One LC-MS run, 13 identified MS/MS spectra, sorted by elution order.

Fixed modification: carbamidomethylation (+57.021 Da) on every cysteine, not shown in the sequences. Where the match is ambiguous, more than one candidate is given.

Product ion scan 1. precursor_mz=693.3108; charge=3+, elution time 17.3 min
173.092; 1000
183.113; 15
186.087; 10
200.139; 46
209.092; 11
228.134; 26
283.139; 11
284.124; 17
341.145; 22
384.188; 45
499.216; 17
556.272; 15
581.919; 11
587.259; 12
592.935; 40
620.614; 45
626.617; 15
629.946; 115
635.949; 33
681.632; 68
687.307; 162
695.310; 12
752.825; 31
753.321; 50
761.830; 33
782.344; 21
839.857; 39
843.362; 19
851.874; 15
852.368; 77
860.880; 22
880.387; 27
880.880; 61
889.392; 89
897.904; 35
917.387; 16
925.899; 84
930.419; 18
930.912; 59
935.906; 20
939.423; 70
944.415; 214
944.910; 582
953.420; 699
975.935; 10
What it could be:
1. QVDAQAQEREHDDPTGQPG, probability 0.90
Observed mass: 2076.911 Da
Fragment annotation: y2 (173.09) | int GQ (186.09) | a2 (200.14) | b2 (228.13) | y3-H2O (283.14) | y3-NH3 (284.12) | y4-NH3 (341.15) | int PTGQ (384.19) | y6 (556.27) | p-H2O+++ (687.31) | b12-H2O++ (695.31) | b13-H2O++ (752.83) | b13-NH3++ (753.32) | b13++ (761.83) | b15-H2O++ (851.87) | b15++ (860.88) | b16-H2O++ (880.39) | b16-NH3++ (880.88) | b16++ (889.39) | y17-NH3++ (917.39) | y17++ (925.90) | b17-H2O++ (944.42) | b17-NH3++ (944.91) | b17++ (953.42)

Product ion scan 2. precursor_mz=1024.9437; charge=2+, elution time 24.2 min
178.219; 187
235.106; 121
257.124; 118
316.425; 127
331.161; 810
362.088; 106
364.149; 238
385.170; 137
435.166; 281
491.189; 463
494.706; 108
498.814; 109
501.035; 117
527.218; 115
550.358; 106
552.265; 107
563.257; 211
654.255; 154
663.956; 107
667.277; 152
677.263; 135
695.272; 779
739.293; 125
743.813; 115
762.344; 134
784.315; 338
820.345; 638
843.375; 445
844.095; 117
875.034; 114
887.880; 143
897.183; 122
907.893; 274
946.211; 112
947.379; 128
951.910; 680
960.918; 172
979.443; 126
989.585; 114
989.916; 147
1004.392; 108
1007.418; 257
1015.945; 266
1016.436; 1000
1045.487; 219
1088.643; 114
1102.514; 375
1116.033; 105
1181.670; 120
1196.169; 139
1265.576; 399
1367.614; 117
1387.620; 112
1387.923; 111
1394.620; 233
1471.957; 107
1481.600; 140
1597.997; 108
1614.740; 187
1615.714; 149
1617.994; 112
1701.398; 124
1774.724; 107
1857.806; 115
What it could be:
1. AYEYQEYGPKPCKCQQ, probability 0.99
Observed mass: 2047.873 Da
Fragment annotation: b2 (235.11) | y2-H2O (257.12) | b3 (364.15) | y3 (435.17) | b4 (527.22) | y4 (563.26) | b12++ (743.81) | b6 (784.32) | y6 (820.35) | y13++ (843.38) | b14++ (887.88) | y14++ (907.89) | b7 (947.38) | b15++ (951.91) | b8 (1004.39) | p-H2O++ (1015.95) | p-NH3++ (1016.44) | y8 (1045.49) | y9 (1102.51) | y10 (1265.58) | y11 (1394.62) | b13 (1614.74)

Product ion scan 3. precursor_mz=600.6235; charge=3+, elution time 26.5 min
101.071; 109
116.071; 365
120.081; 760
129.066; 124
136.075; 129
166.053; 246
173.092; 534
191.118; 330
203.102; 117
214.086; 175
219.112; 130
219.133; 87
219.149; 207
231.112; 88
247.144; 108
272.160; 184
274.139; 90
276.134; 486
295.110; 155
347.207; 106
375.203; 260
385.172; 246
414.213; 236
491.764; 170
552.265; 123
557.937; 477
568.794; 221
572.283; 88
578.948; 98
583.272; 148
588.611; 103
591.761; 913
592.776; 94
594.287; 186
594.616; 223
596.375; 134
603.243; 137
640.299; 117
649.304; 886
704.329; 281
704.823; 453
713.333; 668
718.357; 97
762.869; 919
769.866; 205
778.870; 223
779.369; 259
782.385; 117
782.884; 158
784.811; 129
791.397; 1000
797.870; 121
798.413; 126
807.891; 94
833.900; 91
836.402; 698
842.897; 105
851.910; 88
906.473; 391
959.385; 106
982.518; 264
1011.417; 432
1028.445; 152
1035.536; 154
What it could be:
1. GAFVQPHSLDESKNSSP, probability 0.90
Observed mass: 1798.849 Da
Fragment annotation: a2 (101.07) | y1 (116.07) | Imm-F (120.08) | b2 (129.07) | int AF-CO (191.12) | y2 (203.10) | int AF (219.11) | int FV-CO (219.15) | int FV (247.14) | b3 (276.13) | a4 (347.21) | b4 (375.20) | y15+++ (557.94) | p-H2O+++ (594.62) | y12-H2O++ (640.30) | y12++ (649.30) | y13-H2O++ (704.33) | y13-NH3++ (704.82) | y13++ (713.33) | y14++ (762.87) | b16-H2O++ (833.90) | y15++ (836.40) | b16++ (842.90)

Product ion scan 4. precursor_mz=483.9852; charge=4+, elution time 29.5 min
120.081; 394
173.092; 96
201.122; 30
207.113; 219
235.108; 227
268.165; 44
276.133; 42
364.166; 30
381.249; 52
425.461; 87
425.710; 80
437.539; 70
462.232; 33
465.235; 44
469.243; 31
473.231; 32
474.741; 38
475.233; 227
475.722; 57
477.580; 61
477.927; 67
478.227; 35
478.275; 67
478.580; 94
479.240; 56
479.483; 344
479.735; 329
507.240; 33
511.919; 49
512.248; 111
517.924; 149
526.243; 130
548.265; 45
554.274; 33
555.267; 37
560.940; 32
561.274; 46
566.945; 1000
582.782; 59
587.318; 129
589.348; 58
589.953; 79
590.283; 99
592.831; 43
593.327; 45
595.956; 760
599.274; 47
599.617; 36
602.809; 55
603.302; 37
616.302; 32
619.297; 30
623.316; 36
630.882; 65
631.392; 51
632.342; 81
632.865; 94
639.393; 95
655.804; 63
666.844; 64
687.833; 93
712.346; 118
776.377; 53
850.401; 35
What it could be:
1. FSFQLSQHQSVHSEGKS, probability 0.99
Observed mass: 1931.912 Da
Fragment annotation: Imm-F (120.08) | int LS (201.12) | a2 (207.11) | b2 (235.11) | int FQ (276.13) | b3-H2O (364.17) | y15++++ (425.46) | y15++++ M+1 (425.71) | y12+++ (437.54) | y13+++ (475.23) | b8-H2O++ (479.24) | p-H2O++++ (479.48) | y9++ (479.74) | y5 (507.24) | y14+++ (517.92) | y10++ (548.27) | y15+++ (566.95) | y16+++ (595.96) | b5 (623.32) | y12++ (655.80) | y13++ (712.35) | y14++ (776.38) | b15++ (850.40)

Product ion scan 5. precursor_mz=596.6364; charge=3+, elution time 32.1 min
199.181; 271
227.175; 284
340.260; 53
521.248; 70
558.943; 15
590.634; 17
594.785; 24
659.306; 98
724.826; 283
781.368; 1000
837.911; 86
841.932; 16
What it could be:
1. LLLMEEEGGRRPTEAS, probability 0.90
Observed mass: 1786.887 Da
Fragment annotation: a2 (199.18) | b2 (227.18) | b3 (340.26) | y14+++ (521.25) | y15+++ (558.94) | p-H2O+++ (590.63) | y11++ (594.79) | y12++ (659.31) | y13++ (724.83) | y14++ (781.37) | y15++ (837.91) | b15++ (841.93)

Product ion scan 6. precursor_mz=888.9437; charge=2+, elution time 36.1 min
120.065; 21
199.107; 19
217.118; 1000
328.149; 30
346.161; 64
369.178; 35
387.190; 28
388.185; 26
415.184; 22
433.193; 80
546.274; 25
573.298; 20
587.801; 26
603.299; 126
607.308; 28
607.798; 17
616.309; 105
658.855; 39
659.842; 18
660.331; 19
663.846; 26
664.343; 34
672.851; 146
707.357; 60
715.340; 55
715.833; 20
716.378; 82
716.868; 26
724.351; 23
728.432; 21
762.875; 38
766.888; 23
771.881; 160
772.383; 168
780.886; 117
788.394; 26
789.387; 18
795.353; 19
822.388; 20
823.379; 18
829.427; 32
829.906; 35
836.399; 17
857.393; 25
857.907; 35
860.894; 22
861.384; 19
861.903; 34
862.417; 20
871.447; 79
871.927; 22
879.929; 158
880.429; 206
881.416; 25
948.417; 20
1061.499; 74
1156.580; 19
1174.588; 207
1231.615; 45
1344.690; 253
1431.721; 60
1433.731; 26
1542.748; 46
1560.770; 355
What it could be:
1. GTQTGKSQCLLGISEPT, probability 0.99
Observed mass: 1775.873 Da
Fragment annotation: y1 (120.07) | y2-H2O (199.11) | y2 (217.12) | y3-H2O (328.15) | y3 (346.16) | int GISE (387.19) | b4 (388.19) | y4-H2O (415.18) | y4 (433.19) | y5 (546.27) | b6 (573.30) | b11++ (587.80) | y6 (603.30) | b12-H2O++ (607.31) | b12-NH3++ (607.80) | b12++ (616.31) | b7 (660.33) | b13-H2O++ (663.85) | b13-NH3++ (664.34) | b13++ (672.85) | b14-H2O++ (707.36) | y7 (716.38) | b15-H2O++ (771.88) | b15-NH3++ (772.38) | b15++ (780.89) | b8 (788.39) | p-H2O++ (879.93) | p-NH3++ (880.43) | b9 (948.42) | b10 (1061.50) | b11-H2O (1156.58) | b11 (1174.59) | b12 (1231.62) | b13 (1344.69) | b14 (1431.72) | b15-H2O (1542.75) | b15 (1560.77)

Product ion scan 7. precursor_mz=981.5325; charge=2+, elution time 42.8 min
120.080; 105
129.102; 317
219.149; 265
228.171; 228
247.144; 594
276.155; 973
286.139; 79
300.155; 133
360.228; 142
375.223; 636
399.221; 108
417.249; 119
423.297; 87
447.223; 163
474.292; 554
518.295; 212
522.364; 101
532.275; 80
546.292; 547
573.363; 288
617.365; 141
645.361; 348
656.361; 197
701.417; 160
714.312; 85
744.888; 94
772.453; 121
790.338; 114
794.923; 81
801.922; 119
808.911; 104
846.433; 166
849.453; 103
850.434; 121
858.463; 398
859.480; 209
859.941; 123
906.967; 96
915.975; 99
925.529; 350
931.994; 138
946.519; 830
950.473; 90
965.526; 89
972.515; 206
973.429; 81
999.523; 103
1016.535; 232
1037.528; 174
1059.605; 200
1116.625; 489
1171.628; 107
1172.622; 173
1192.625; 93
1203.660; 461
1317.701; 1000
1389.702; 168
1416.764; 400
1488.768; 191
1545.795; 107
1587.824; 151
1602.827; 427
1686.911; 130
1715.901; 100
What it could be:
1. VFLGEVNSGISSAQVVVKE, probability 0.99
Observed mass: 1961.050 Da
Fragment annotation: Imm-F (120.08) | a2 (219.15) | int VK (228.17) | b2 (247.14) | y2 (276.16) | int GEV (286.14) | int LGE (300.16) | b3 (360.23) | y3 (375.22) | int LGEV (399.22) | b4 (417.25) | int FLGE (447.22) | y4 (474.29) | a5 (518.30) | b5 (546.29) | y5 (573.36) | a6 (617.37) | b6 (645.36) | y6 (701.42) | y7 (772.45) | y16++ (801.92) | b8 (846.43) | y17-H2O++ (849.45) | y17++ (858.46) | y8 (859.48) | y18++ (931.99) | y9 (946.52) | p-H2O++ (972.52) | b10-NH3 (999.52) | b10 (1016.54) | y10 (1059.61) | y11 (1116.63) | y12 (1203.66) | y13 (1317.70) | b14 (1389.70) | y14 (1416.76) | b15 (1488.77) | y15 (1545.80) | b16 (1587.82) | y16 (1602.83) | b17 (1686.91) | y17 (1715.90)

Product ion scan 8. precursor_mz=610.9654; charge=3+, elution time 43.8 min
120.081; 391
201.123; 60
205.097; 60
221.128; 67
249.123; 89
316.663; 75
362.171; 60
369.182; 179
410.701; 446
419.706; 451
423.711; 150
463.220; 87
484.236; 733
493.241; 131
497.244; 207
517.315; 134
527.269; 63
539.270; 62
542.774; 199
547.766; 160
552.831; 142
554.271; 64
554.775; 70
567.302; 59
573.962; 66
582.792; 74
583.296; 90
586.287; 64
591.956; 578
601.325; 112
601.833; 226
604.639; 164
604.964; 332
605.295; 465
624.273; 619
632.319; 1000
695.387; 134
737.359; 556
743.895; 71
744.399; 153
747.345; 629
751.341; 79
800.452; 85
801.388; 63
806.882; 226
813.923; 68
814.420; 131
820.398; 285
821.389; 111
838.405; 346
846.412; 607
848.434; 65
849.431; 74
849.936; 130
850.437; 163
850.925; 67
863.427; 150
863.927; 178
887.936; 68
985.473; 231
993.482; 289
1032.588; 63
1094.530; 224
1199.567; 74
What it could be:
1. HNSDGIITFVDPRCIS, probability 0.99
Observed mass: 1829.874 Da
Fragment annotation: Imm-F (120.08) | y2-H2O (201.12) | int TF-CO (221.13) | int TF (249.12) | y5++ (316.66) | int FVD (362.17) | b7++ (369.18) | b8-H2O++ (410.70) | b8++ (419.71) | y7++ (423.71) | int TFVD (463.22) | b9-H2O++ (484.24) | b9++ (493.24) | y8++ (497.24) | b10++ (542.77) | y9++ (547.77) | p-H2O+++ (604.96) | p-NH3+++ (605.30) | b6 (624.27) | y5 (632.32) | b7 (737.36) | y6 (747.35) | b14++ (806.88) | b8-H2O (820.40) | b8 (838.41) | y7 (846.41) | b15++ (863.43) | b15++ M+1 (863.93) | b9 (985.47) | y8 (993.48) | y9 (1094.53) | b11 (1199.57)

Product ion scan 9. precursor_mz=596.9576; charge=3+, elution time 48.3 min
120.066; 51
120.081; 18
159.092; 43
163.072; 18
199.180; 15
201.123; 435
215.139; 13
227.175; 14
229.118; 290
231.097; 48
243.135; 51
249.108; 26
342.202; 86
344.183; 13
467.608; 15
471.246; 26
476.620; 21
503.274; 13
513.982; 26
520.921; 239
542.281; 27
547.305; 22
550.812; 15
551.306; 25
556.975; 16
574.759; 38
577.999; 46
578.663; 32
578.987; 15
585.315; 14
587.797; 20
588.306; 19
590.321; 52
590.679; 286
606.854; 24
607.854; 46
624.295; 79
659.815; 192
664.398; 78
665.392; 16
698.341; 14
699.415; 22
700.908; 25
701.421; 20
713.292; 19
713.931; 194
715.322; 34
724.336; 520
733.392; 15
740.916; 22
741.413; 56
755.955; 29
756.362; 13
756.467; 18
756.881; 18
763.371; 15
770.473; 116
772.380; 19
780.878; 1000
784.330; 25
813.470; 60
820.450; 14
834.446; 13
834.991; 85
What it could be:
1. DIIEAVNHIADCSGKF, probability 0.90
Observed mass: 1787.851 Da
Fragment annotation: Imm-F (120.08) | int II-CO (199.18) | a2 (201.12) | int IE-CO (215.14) | int II (227.18) | b2 (229.12) | int IE (243.14) | b3 (342.20) | b4 (471.25) | b9++ (503.27) | y14+++ (520.92) | b5 (542.28) | y10++ (574.76) | y11++ (624.30) | y12++ (659.82) | y6 (713.29) | y13++ (724.34) | y14++ (780.88) | y7 (784.33)

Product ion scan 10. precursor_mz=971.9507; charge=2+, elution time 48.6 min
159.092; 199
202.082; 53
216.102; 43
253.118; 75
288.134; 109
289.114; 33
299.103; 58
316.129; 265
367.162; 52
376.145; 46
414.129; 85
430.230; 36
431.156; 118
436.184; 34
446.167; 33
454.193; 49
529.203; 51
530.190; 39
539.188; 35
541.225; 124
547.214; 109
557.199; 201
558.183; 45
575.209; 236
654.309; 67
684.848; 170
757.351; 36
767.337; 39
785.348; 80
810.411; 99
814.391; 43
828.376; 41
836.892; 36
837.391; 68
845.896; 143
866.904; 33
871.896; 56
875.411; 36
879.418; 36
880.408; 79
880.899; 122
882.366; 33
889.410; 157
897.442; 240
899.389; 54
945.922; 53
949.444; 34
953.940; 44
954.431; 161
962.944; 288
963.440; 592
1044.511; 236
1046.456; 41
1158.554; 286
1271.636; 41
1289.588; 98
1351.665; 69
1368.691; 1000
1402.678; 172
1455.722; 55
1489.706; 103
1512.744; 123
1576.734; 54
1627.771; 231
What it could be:
1. WEDGSPLNFSRISSNSF, probability 0.99
Observed mass: 1941.887 Da
Fragment annotation: Imm-W (159.09) | int SN (202.08) | y2 (253.12) | a2 (288.13) | int SSN (289.11) | b2 (316.13) | y3 (367.16) | int SSNS (376.15) | b3 (431.16) | y4-H2O (436.18) | y4 (454.19) | y5 (541.23) | a5 (547.21) | b5-H2O (557.20) | b5 (575.21) | y6 (654.31) | y12++ (684.85) | a7 (757.35) | b7-H2O (767.34) | b7 (785.35) | y7 (810.41) | y15++ (814.39) | b15-H2O++ (836.89) | b15-H2O++ M+1 (837.39) | b15++ (845.90) | y8-NH3 (880.41) | b16-NH3++ (880.90) | b8-NH3 (882.37) | b16++ (889.41) | y8 (897.44) | b8 (899.39) | p-H2O++ (962.94) | p-NH3++ (963.44) | y9 (1044.51) | b9 (1046.46) | y10 (1158.55) | y11 (1271.64) | b11 (1289.59) | y12-NH3 (1351.67) | y12 (1368.69) | b12 (1402.68) | y13 (1455.72) | b13 (1489.71) | y14 (1512.74) | b14 (1576.73) | y15 (1627.77)

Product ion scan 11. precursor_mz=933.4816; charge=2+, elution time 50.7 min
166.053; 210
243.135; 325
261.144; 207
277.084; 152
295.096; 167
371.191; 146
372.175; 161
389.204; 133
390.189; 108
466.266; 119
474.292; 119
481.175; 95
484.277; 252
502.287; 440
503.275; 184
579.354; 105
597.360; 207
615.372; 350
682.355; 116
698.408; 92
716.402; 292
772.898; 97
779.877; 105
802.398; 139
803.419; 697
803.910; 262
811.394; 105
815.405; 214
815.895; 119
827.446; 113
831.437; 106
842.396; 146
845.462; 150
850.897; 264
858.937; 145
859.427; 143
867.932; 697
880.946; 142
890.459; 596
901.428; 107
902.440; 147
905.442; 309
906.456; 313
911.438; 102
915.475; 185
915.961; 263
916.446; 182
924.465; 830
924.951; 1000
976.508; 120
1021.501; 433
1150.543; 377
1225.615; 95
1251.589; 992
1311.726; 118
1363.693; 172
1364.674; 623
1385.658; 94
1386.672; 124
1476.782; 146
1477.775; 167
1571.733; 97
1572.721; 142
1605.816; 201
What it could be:
1. LSSTLITEMSSGRLEEL, probability 0.99
Observed mass: 1864.949 Da
Fragment annotation: y2-H2O (243.14) | y2 (261.14) | b4-H2O (371.19) | y3-H2O (372.18) | b4 (389.20) | y3 (390.19) | a5 (474.29) | b5-H2O (484.28) | b5 (502.29) | y4 (503.28) | b6-H2O (597.36) | b6 (615.37) | b13++ (682.36) | b7-H2O (698.41) | y6 (716.40) | y7 (803.42) | b8-H2O (827.45) | b8 (845.46) | b16-H2O++ (858.94) | b16-NH3++ (859.43) | b16++ (867.93) | y8 (890.46) | p-H2O++ (924.47) | b9 (976.51) | y9 (1021.50) | y11 (1251.59) | b13 (1363.69) | y12 (1364.67) | b14 (1476.78) | y13 (1477.78) | b15 (1605.82)

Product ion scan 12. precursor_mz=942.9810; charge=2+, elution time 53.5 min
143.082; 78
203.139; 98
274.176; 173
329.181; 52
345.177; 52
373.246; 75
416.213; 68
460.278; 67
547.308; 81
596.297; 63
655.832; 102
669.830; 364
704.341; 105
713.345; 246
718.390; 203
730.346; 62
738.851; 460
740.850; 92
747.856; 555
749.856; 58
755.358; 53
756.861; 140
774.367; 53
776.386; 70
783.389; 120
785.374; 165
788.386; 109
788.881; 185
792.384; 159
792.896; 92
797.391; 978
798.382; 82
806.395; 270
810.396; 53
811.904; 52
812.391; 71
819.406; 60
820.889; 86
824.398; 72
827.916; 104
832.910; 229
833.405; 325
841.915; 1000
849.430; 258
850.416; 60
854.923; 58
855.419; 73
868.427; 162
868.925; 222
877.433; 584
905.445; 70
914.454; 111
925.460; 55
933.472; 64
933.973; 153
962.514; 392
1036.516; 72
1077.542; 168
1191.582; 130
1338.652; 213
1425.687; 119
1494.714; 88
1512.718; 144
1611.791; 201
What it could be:
1. ALYRDVMLDNFSSVAAL, probability 0.99
Observed mass: 1883.947 Da
Fragment annotation: int AA (143.08) | y2 (203.14) | y3 (274.18) | int SVAA (329.18) | int SSVA (345.18) | y4 (373.25) | y5 (460.28) | y6 (547.31) | b10++ (596.30) | b11++ (669.83) | b12-H2O++ (704.34) | b12++ (713.35) | b6 (718.39) | b13-H2O++ (747.86) | b13++ (756.86) | b14-H2O++ (797.39) | b14++ (806.40) | b15-H2O++ (832.91) | b15-NH3++ (833.41) | b15++ (841.92) | b7 (849.43) | b16-H2O++ (868.43) | b16-NH3++ (868.93) | b16++ (877.43) | y9-H2O (905.45) | p-H2O++ (933.97) | b8 (962.51) | b9 (1077.54) | b10 (1191.58) | b11 (1338.65) | b12 (1425.69) | b13-H2O (1494.71) | b13 (1512.72) | b14 (1611.79)

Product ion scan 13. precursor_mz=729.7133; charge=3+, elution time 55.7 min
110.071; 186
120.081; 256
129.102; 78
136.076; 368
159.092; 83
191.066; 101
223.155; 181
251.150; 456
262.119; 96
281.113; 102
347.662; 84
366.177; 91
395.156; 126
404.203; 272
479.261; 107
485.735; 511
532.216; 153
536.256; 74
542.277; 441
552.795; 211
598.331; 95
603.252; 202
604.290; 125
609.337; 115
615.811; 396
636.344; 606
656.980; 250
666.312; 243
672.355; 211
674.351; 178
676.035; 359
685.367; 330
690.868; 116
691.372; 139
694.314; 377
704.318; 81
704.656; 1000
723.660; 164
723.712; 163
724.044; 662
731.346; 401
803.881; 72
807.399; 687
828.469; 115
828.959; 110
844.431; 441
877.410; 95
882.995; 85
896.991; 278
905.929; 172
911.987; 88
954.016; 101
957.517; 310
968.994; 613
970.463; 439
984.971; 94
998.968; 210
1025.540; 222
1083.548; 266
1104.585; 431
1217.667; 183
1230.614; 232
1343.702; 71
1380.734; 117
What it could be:
1. HLDAEQIYLFILKAHNFD, probability 0.99
Observed mass: 2186.118 Da
Fragment annotation: Imm-H (110.07) | Imm-F (120.08) | Imm-Y (136.08) | a2 (223.16) | b2 (251.15) | int NF (262.12) | y2 (281.11) | b6++ (347.66) | b3 (366.18) | y3 (395.16) | b7++ (404.20) | y8++ (479.26) | b8++ (485.74) | y4 (532.22) | b9++ (542.28) | y9++ (552.80) | y5 (603.25) | y10++ (609.34) | b10++ (615.81) | b11++ (672.36) | y11++ (690.87) | y11++ M+1 (691.37) | b6 (694.31) | p-H2O+++ (723.71) | p-NH3+++ (724.04) | y6 (731.35) | b7 (807.40) | b14++ (828.47) | y7 (844.43) | b15++ (896.99) | b16++ (954.02) | y8 (957.52) | y16++ (968.99) | b8 (970.46) | y17++ (1025.54) | b9 (1083.55) | y9 (1104.59) | y10 (1217.67) | b10 (1230.61) | b11 (1343.70) | y11 (1380.73)

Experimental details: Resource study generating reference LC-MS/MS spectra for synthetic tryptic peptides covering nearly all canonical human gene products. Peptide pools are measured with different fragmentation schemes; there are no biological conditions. The sample: run type: standard. Fragmentation was done with HCD. No biological sample was used; the peptides were synthesised.